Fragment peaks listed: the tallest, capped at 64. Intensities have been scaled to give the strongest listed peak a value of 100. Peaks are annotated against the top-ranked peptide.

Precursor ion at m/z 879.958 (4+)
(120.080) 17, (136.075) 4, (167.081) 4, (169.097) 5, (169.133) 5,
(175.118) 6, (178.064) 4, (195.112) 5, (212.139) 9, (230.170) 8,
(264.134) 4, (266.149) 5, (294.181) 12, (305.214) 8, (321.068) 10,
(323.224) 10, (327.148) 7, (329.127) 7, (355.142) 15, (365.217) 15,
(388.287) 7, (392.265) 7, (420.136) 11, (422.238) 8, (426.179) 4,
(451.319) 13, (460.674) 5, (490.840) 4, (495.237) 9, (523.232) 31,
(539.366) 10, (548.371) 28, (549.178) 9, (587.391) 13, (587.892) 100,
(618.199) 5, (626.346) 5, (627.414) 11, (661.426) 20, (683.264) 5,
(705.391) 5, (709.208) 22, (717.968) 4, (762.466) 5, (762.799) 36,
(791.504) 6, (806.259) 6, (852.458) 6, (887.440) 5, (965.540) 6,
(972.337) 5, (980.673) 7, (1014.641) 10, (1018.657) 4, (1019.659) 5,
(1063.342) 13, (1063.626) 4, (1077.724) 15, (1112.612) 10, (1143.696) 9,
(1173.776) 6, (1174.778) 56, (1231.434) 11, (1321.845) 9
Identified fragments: [(120.080, "immonium F"), (169.097, "internal PA"), (195.112, "internal PP"), (266.149, "internal PAP"), (294.181, "internal PPV"), (305.214, "tag ion"), (321.068, "b2"), (329.127, "internal C(+57.02)PA"), (355.142, "internal C(+57.02)PP"), (365.217, "internal APPV"), (392.265, "y5+++"), (420.136, "b3"), (422.238, "internal PPVAG"), (426.179, "internal PC(+57.02)PA"), (451.319, "y1"), (490.840, "y3++"), (523.232, "internal PPC(+57.02)PA"), (539.366, "y4++"), (548.371, "y2"), (549.178, "b4"), (587.892, "y5++"), (627.414, "internal PPK(+304.21)"), (661.426, "y6++"), (709.208, "b5"), (717.968, "y7++"), (762.799, "y16+++"), (791.504, "y8++"), (806.259, "b6"), (980.673, "y3"), (1063.342, "b8"), (1077.724, "y4"), (1143.696, "y16++"), (1174.778, "y5"), (1231.434, "b10"), (1321.845, "y6")]
Interpretation: C(+57.02)C(+57.02)VEC(+57.02)PPC(+57.02)PAPPVAGPSVFLFPPK(+304.21)PK(+304.21)
Reliability: almost certain, 99%
Also possible: -
Modifications: carbamidomethylation on C1, carbamidomethylation on C2, carbamidomethylation on C5, carbamidomethylation on C8, a TMTpro tag on K24 and a TMTpro tag on K26; Molecular formula: C148[13C]14H252N34[15N]4O40S4; Matched intensity: 75%; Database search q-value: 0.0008; Protein's organism: Homo sapiens; Neutral mass: 3515.803 Da

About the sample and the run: The sample under study is from Homo sapiens. Digestion enzyme: trypsin. Fragmentation by HCD; spectra measured on Orbitrap Exploris 480.